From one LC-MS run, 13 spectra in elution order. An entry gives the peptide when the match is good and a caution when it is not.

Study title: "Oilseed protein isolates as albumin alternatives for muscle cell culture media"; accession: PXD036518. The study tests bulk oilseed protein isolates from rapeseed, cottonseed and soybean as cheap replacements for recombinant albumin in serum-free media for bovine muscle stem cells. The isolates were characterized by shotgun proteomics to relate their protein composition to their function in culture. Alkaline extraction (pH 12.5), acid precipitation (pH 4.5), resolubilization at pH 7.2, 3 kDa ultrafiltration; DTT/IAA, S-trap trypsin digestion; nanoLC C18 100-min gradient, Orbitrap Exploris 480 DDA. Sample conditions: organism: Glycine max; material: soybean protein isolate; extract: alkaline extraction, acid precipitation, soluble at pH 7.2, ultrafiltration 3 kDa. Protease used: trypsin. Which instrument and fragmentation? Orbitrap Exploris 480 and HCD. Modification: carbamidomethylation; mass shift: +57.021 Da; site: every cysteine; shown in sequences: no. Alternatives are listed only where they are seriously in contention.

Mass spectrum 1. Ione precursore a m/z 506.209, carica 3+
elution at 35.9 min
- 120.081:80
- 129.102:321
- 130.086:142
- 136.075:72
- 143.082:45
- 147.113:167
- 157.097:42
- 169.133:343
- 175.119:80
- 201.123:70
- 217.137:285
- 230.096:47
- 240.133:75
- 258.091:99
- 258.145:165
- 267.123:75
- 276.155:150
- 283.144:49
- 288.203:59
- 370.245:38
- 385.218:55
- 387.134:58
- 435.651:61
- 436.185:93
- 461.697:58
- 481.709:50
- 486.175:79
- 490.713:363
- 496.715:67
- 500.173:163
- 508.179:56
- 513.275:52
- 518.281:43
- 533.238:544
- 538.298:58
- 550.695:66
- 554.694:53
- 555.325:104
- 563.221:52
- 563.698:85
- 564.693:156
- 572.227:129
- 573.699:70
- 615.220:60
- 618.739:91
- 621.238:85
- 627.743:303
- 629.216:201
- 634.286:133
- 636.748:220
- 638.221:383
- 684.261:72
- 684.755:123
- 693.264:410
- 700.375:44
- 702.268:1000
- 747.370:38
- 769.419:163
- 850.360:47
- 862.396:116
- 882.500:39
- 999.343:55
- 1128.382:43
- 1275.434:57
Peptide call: IMENQSEELEEK, carrying a calcium ion in place of two protons (+37.947 Da) at an undetermined site
Probability correct: 90%
Not ruled out: n/a
Explained peaks: y11 2+ 702.268 | y11-H2O 2+ 693.264 | y1-H2O 129.102 | y10-H2O 2+ 627.743 | a2 217.137 | y10 2+ 636.748 | y1 147.113 | y2-H2O 258.145 | y2 276.155 | y1-NH3 130.086 | y9 2+ 572.227 | b8 999.343 | y9-H2O 2+ 563.221 | y4 518.281

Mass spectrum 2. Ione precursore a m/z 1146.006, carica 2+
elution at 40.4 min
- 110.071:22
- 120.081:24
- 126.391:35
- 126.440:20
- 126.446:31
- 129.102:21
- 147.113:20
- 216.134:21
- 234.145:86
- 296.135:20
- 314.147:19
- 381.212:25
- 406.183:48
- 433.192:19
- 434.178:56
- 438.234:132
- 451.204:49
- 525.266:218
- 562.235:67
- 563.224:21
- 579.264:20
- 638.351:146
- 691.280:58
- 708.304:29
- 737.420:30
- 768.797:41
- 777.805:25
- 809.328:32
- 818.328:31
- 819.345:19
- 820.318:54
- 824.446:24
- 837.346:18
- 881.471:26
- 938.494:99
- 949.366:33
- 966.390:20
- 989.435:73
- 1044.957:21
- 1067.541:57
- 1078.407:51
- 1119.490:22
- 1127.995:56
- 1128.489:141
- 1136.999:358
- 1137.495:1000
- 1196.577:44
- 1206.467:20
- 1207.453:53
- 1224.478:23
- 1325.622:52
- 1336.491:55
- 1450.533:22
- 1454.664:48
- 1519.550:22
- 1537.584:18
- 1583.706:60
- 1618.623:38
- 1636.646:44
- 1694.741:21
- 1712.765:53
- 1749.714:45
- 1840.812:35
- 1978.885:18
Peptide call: QGQHQQ(deam)EEEEEGGSVLSGFSK
Probability correct: 95%
Not ruled out: n/a
Molecular formula: C94H143N27O40; Bond coverage: 18 of 20
Explained peaks: precursor-NH3 2+ 1137.495 | precursor-H2O 2+ 1136.999 | y5 525.266 | y6 638.351 | y4 438.234 | y10 938.494 | y2 234.145 | y18 2+ 989.435 | b5-NH3 562.235 | y15 1583.706 | b6-NH3 691.280 | y11 1067.541 | b4-NH3 434.178 | b11-NH3 1336.491 | b7-NH3 820.318 | b10-NH3 1207.453 | y13 1325.622 | b9-NH3 1078.407 | b4 451.204 | y14 1454.664 | b16-NH3 1749.714 | b15-NH3 1636.646 | y12 1196.577 | b14-H2O 2+ 768.797 | y17 1840.812 | b8-NH3 949.366 | b15-H2O 2+ 818.328 | y7 737.420 | b6 708.304 | y9 881.471 | y3 381.212 | b14 2+ 777.805 | immonium F 120.081 | y8 824.446 | b10 1224.478 | b13-NH3 1450.533 | immonium H 110.071 | y1-H2O 129.102 | y19-NH3 2+ 1044.957 | y16-H2O 1694.741 | y2-H2O 216.134 | b10-H2O 1206.467 | b5 579.264 | b3-H2O 296.135 | y1 147.113 | b8 966.390 | b3 314.147 | b7-H2O 819.345 | b4-H2O 433.192 | b7 837.346

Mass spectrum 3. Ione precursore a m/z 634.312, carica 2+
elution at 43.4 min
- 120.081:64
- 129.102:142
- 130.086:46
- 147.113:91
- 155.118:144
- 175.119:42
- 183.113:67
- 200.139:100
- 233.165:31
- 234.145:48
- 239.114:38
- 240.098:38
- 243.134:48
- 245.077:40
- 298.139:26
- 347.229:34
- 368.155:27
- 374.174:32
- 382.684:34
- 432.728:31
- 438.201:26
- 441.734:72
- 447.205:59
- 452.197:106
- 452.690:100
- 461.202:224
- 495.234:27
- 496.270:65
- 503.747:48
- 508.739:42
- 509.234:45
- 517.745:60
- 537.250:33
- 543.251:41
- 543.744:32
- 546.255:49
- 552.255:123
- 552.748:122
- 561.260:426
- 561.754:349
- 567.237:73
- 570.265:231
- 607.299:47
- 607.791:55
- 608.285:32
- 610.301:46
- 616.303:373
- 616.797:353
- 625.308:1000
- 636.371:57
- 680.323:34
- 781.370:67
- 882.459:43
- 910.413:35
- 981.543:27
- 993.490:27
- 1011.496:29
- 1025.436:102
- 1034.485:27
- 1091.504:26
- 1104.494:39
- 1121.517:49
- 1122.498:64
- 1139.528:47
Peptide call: QQEGVIVELSK and a calcium ion in place of two protons (+37.947 Da), position not fixed by the fragments
Probability correct: 25%
Not ruled out: QQEGVIVEISK with a calcium ion in place of two protons (+37.947 Da); the site is not settled 25%; something unlisted 50%
Explained peaks for the first candidate: precursor-H2O 2+ 625.308 | y1-H2O 129.102 | y1 147.113 | y8 2+ 441.734 | b10 1121.517 | y2 234.145 | y1-NH3 130.086 | y8 882.459 | b10-NH3 1104.494 | b2-H2O 239.114 | b2-NH3 240.098 | y3 347.229 | y8-H2O 2+ 432.728 | y9 1011.496 | y9-H2O 993.490 | b9 1034.485 | b3-H2O 368.155 | y5-H2O 2+ 298.139

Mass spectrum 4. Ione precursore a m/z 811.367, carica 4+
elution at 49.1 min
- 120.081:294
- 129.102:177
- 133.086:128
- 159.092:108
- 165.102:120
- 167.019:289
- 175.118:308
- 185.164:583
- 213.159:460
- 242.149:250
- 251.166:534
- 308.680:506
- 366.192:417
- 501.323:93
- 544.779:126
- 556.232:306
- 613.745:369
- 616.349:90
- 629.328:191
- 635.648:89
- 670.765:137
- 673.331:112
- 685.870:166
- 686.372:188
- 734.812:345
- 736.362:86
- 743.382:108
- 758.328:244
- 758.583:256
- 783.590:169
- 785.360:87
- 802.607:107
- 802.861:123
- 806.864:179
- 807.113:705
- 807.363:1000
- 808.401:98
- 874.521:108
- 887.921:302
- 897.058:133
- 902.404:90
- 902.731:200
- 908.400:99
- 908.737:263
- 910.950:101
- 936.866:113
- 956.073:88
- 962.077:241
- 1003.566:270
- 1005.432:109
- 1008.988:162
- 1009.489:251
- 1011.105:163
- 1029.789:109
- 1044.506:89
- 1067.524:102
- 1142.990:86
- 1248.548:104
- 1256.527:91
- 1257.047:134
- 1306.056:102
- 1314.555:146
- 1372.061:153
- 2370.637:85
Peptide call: LVFCPQQAEDNKCEDIGIQIDDDGIRR and a calcium ion in place of two protons (+37.947 Da), position not fixed by the fragments
Probability correct: 40%
Not ruled out: something unlisted 60%
Explained peaks: precursor-NH3 4+ isotope 807.363 | precursor-NH3 4+ 807.113 | a2 185.164 | y4 2+ 251.166 | y5 2+ 308.680 | b2 213.159 | y6 2+ 366.192 | b12 2+ 734.812 | y1 175.118 | y15 2+ 887.921 | immonium F 120.081 | y23 3+ isotope 908.737 | y25 4+ isotope 758.583 | y17 2+ isotope 1009.489 | int IQ 242.149 | y25 4+ 758.328 | y11 2+ 629.328 | y12 2+ isotope 686.372 | precursor-H2O 4+ 806.864 | y12 2+ 685.870 | y17 2+ 1008.988 | b15 2+ 936.866 | y13 2+ 743.382 | y23 3+ 908.400 | y4 501.323 | b21 2+ 1256.527 | y5 616.349

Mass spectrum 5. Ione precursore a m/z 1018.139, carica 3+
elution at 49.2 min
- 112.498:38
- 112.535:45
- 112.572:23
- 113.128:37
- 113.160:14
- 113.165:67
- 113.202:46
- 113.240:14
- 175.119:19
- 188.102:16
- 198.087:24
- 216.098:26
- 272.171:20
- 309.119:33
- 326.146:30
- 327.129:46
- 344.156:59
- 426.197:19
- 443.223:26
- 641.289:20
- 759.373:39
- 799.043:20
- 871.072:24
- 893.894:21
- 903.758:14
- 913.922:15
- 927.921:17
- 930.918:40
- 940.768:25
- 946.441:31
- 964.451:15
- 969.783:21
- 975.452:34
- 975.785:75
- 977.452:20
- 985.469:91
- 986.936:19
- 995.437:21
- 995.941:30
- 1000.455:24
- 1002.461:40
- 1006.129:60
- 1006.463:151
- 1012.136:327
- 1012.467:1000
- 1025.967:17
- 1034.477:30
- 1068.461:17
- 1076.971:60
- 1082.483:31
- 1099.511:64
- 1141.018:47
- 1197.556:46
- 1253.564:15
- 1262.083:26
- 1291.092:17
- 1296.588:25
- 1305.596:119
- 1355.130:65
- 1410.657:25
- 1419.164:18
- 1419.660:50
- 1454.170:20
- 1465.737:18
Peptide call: QSQVSELKYEGNWGPLVNPESQQGSPR, carrying a calcium ion in place of two protons (+37.947 Da) at an undetermined site
Probability correct: 90%
Not ruled out: n/a
Explained peaks: precursor-NH3 3+ 1012.467 | precursor-H2O 3+ 1012.136 | y23 2+ 1305.596 | y9 985.469 | y26 3+ isotope 975.785 | y24 2+ 1355.130 | y10 1099.511 | y19 2+ 1076.971 | b3 344.156 | y25 2+ isotope 1419.660 | y20 2+ 1141.018 | b3-NH3 327.129 | y21 2+ 1197.556 | y7 759.373 | y26 3+ 975.452 | y10-NH3 1082.483 | y25 3+ 946.441 | b3-H2O 326.146 | y18 2+ isotope 995.941 | b18 2+ 1034.477 | b2 216.098 | y22 2+ 1262.083 | b4 443.223 | y25-NH3 2+ 1410.657 | y23-H2O 2+ 1296.588 | b2-H2O 198.087 | y18 2+ 995.437 | b17 2+ 977.452 | y26-NH3 2+ 1454.170 | y2 272.171 | b6-H2O 641.289 | b4-NH3 426.197 | y1 175.119 | y14 1465.737 | y25 2+ 1419.164 | b18-NH3 2+ 1025.967 | b16 2+ 927.921 | y19-NH3 2+ 1068.461 | a2 188.102 | y22-NH3 2+ 1253.564 | y24 3+ 903.758

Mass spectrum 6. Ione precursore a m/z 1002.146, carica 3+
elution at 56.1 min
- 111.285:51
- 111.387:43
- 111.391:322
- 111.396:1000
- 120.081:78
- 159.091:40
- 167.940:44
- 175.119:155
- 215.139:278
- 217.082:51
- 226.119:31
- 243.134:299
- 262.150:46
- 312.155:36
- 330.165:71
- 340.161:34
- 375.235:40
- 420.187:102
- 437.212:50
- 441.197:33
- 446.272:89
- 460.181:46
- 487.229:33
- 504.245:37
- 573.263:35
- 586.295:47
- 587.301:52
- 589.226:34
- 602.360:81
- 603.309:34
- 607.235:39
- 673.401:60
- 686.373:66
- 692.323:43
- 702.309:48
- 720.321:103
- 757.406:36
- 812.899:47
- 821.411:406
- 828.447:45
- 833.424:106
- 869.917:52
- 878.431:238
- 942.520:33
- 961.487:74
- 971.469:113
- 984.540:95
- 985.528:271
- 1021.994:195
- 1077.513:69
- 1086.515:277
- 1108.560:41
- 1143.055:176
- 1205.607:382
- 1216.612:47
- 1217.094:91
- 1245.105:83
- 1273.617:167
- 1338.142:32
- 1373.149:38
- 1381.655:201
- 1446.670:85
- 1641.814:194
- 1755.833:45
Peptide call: IESEGGFIETWNPNN(-nh3)KPFQCAGVALSR
Probability correct: 35%
Not ruled out: IESEGGFIETWNPN(-nh3)NKPFQCAGVALSR 35%; something unlisted 30%
Explained peaks for the first candidate: y15 2+ 821.411 | y11 1205.607 | b2 243.134 | a2 215.139 | b19 2+ 1086.515 | y16 2+ 878.431 | y25 2+ 1381.655 | y18 2+ 1021.994 | y15 1641.814 | y20 2+ 1143.055 | y23 2+ 1273.617 | y1 175.119 | y17 2+ 971.469 | y8 833.424 | b7 720.321 | y4 446.272 | y22 2+ 1245.105 | y6 602.360 | immonium F 120.081 | y9 961.487 | b3 330.165 | b19-H2O 2+ 1077.513 | y7 673.401 | y16-NH3 2+ 869.917 | int ES 217.082 | int PNN(-nh3)K 437.212 | b7-H2O 702.309 | y15-NH3 2+ 812.899 | y2 262.150 | a7 692.323 | y10 1108.560 | immonium W 159.091 | y3 375.235 | y25-NH3 2+ 1373.149 | b3-H2O 312.155 | int NN(-nh3)K 340.161 | y11 2+ 603.309 | b4-H2O 441.197 | y24 2+ 1338.142 | int N(-nh3)K 226.119

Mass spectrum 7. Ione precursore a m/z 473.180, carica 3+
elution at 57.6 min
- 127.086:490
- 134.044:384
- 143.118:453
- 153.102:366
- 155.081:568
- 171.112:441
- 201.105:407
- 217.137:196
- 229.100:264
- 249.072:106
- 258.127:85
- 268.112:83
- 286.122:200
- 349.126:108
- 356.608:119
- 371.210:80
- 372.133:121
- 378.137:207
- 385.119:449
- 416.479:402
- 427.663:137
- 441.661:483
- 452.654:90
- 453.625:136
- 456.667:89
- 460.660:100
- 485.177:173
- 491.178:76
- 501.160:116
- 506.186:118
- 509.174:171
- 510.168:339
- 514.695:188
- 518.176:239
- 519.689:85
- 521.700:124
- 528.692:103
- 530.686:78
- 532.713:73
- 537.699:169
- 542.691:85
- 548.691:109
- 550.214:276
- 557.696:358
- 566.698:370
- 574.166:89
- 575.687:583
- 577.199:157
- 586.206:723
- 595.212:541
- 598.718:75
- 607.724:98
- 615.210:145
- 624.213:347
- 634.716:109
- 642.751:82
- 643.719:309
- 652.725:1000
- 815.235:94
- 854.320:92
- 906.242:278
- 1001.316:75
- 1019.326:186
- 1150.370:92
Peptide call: LGPMIGCDLSSDD with a calcium ion in place of two protons (+37.947 Da) (unlocalised)
Probability correct: 90%
Not ruled out: n/a
Explained peaks: a2 143.118 | b2 171.112 | y11 3+ 416.479 | y1 134.044 | b2-H2O 153.102 | y8 906.242 | y9 1019.326 | y2 249.072 | y10 1150.370 | y9-H2O 1001.316

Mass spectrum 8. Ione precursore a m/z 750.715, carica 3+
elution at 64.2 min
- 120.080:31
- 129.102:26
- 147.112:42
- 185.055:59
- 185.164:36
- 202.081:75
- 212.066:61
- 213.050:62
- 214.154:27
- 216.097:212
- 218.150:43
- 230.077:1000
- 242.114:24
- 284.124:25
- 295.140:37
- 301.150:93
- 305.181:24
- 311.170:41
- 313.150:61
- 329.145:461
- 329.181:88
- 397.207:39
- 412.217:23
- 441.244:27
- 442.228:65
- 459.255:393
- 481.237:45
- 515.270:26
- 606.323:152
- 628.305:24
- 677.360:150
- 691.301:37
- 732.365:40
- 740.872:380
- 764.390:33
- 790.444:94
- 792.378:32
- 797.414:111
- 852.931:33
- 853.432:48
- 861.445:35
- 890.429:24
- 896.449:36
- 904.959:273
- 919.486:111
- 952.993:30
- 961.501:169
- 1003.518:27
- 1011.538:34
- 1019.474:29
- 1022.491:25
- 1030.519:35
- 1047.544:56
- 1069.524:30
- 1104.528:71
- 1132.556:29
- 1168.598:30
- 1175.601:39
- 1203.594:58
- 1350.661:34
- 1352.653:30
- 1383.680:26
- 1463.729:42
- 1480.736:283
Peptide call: not identified

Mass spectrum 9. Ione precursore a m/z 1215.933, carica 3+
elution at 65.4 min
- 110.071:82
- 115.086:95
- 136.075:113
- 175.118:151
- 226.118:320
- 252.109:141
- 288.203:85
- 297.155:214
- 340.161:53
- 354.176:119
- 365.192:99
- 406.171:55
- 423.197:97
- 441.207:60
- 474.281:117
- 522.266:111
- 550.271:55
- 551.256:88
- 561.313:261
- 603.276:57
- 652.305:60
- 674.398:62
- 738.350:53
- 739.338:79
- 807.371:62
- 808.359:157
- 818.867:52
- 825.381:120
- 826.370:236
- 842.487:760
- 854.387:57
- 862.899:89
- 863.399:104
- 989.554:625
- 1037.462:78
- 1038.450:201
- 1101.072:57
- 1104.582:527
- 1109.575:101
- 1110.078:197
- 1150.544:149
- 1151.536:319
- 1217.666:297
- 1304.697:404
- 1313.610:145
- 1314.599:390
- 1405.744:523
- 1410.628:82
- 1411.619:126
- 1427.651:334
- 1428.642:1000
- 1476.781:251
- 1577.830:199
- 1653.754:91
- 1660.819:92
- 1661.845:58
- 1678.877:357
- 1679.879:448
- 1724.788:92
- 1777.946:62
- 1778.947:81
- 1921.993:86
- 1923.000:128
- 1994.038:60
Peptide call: HNIGQ(deam)TSSPDIYNPQAGSVTTATSLDFPALSWLR
Probability correct: 65%
Not ruled out: HNIGQTSSPDIYN(deam)PQAGSVTTATSLDFPALSWLR 15%; something unlisted 20%
Explained peaks for the first candidate: b13 1428.642 | y7 842.487 | y8 989.554 | y9 1104.582 | y12 1405.744 | y15 isotope 1679.879 | y11 1304.697 | b12 1314.599 | y15 1678.877 | int PQ 226.118 | b11 1151.536 | y10 1217.666 | y4 561.313 | y13 1476.781 | b8 826.370 | int PQA 297.155 | b10 1038.450 | y14 1577.830 | y21 2+ isotope 1110.078 | b8-H2O 808.359 | y1 175.118 | b2 252.109 | y18 isotope 1923.000 | b13-NH3 1411.619 | int PQAG 354.176 | y3 474.281 | immonium Y 136.075 | b16 2+ isotope 863.399 | y21 2+ 1109.575 | b3 365.192 | b16 1724.788 | b15 1653.754 | b16 2+ 862.899 | b5 551.256 | y18 1921.993 | y2 288.203 | b13-H2O 1410.628 | immonium H 110.071 | y16 isotope 1778.947 | b7 739.338 | y5 674.398 | y16 1777.946 | int PQAGS 441.207 | b6 652.305 | y15-NH3 1661.845 | y21-NH3 2+ 1101.072 | b16-NH3 2+ 854.387 | int PDIYN 603.276 | int NPQ 340.161 | b15-NH3 2+ 818.867

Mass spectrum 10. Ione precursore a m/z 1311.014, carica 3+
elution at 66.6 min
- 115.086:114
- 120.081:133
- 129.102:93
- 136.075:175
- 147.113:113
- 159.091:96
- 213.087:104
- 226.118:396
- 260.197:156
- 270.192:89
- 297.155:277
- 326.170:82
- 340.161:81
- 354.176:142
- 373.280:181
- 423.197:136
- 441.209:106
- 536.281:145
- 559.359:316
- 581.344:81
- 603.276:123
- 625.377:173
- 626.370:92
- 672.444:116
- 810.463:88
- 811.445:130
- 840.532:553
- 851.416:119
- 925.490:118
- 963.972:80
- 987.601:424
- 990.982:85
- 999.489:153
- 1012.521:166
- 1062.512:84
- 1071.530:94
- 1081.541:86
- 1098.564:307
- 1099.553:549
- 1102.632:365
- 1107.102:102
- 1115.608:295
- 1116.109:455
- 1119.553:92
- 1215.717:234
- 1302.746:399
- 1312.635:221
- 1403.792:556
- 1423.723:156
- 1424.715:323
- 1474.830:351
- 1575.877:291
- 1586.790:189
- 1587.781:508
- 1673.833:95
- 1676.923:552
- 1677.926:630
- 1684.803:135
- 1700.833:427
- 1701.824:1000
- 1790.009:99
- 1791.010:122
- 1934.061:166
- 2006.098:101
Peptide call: LRQNIGQ(deam)NSSPDIYNPQAGSITTATSLDFPALWLLK
Probability correct: 45%
Not ruled out: LRQNIGQN(deam)SSPDIYNPQAGSITTATSLDFPALWLLK 30%; LRQN(deam)IGQNSSPDIYNPQAGSITTATSLDFPALWLLK 15%; LRQ(deam)NIGQNSSPDIYNPQAGSITTATSLDFPALWLLK 5%
Explained peaks for the first candidate: b15 1701.824 | y15 isotope 1677.926 | y12 1403.792 | y7 840.532 | y15 1676.923 | b10 1099.553 | b14 1587.781 | y21 2+ isotope 1116.109 | y8 987.601 | y11 1302.746 | int PQ 226.118 | y9 1102.632 | y13 1474.830 | b13 1424.715 | y4 559.359 | y21 2+ 1115.608 | y14 1575.877 | int PQA 297.155 | y10 1215.717 | y3 373.280 | immonium Y 136.075 | b5 625.377 | b9 1012.521 | y18 1934.061 | y2 260.197 | b18 2+ 999.489 | int PQAG 354.176 | b15-NH3 1684.803 | immonium F 120.081 | b7 811.445 | int PDIYN 603.276 | y16 isotope 1791.010 | b15 2+ 851.416 | b8 925.490 | y5 672.444 | y1 147.113 | int PQAGS 441.209 | int PD 213.087 | y21-NH3 2+ 1107.102 | y16 1790.009 | immonium W 159.091 | a15 1673.833 | y1-H2O 129.102 | b21-NH3 2+ 1119.553 | b2 270.192 | b10-H2O 1081.541 | b18-NH3 2+ 990.982 | b20-H2O 2+ 1062.512 | int PDI 326.170 | int NPQ 340.161 | int PALWL 581.344 | b17 2+ 963.972

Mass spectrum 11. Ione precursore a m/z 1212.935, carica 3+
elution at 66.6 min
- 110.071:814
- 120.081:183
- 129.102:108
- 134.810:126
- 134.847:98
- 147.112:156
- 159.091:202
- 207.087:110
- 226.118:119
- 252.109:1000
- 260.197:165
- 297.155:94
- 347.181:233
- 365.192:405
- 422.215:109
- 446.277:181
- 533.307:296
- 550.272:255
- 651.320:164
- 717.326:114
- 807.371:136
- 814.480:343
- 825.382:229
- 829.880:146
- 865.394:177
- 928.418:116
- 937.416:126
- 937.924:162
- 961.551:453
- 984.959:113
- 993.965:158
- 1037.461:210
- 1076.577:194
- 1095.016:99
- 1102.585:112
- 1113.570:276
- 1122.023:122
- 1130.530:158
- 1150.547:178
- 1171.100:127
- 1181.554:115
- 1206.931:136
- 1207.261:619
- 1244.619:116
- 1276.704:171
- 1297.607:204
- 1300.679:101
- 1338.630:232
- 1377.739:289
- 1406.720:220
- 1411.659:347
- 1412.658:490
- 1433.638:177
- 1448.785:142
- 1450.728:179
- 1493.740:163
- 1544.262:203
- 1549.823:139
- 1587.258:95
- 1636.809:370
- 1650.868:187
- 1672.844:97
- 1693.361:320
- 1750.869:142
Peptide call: unidentified

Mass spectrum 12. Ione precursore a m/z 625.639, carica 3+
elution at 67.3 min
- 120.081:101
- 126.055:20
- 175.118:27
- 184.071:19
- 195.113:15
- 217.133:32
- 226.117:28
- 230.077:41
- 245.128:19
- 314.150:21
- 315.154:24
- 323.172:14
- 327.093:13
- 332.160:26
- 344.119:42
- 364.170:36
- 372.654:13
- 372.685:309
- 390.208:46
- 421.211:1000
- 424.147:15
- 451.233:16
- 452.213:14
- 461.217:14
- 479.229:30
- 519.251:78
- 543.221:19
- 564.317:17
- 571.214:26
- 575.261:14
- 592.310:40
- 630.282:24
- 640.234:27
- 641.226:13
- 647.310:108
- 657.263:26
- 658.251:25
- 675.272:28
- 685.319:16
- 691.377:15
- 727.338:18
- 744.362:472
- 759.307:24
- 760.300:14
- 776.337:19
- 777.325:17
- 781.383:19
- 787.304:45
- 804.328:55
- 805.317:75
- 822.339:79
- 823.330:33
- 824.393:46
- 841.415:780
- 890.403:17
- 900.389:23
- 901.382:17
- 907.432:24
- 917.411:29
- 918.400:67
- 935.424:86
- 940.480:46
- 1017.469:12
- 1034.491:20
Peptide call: NN(deam)NPFSFLVPPQESQR
Probability correct: 90%
Not ruled out: N(deam)NNPFSFLVPPQESQR 10%
Molecular formula: C83H123N23O27; Bond coverage: 11 of 15
Explained peaks for the first candidate: y7 2+ 421.211 | y7 841.415 | y6 744.362 | y6 2+ 372.685 | y5 647.310 | immonium F 120.081 | b8 935.424 | b7 822.339 | y4 519.251 | b7-NH3 805.317 | b8-NH3 918.400 | b7-H2O 804.328 | y8 940.480 | y7-NH3 824.393 | y3 390.208 | b3 344.119 | b2 230.077 | y10-NH3 2+ 592.310 | y6-NH3 2+ 364.170 | int PF-CO 217.133 | int PFSF 479.229 | b8-H2O 917.411 | int PQ 226.117 | b6 675.272 | y1 175.118 | int PFS 332.160 | b5-NH3 571.214 | b6-H2O 657.263 | b6-NH3 658.251 | y5-H2O 2+ 315.154 | y5-NH3 630.282 | a8 907.432 | int PFS-H2O 314.150 | b9 1034.491 | int PF 245.128 | y6-NH3 727.338 | int PFSFLV 691.377 | b4-NH3 424.147 | int PP 195.113 | int PPQ 323.172 | int PPQE 452.213 | b3-NH3 327.093 | b9-NH3 1017.469

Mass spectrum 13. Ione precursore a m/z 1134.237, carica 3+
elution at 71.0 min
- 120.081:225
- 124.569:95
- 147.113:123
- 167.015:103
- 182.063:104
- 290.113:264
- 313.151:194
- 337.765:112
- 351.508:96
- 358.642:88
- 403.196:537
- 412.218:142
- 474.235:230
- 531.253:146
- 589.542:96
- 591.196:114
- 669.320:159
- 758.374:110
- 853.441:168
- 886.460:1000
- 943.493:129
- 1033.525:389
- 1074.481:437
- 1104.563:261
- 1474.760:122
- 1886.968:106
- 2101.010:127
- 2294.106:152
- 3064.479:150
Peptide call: (fo)-NFLAGSQDNVISQIPSQVQELAFPGSAQAVEK
Probability correct: 40%
Not ruled out: something unlisted 60%
Explained peaks: y9 886.460 | b3 403.196 | b10 1074.481 | y10 1033.525 | b2 290.113 | y11 1104.563 | b4 474.235 | immonium F 120.081 | int PSQ 313.151 | int PSQVQE 669.320 | b5 531.253 | int PSQV 412.218 | y18 2+ 943.493 | y1 147.113 | y14 1474.760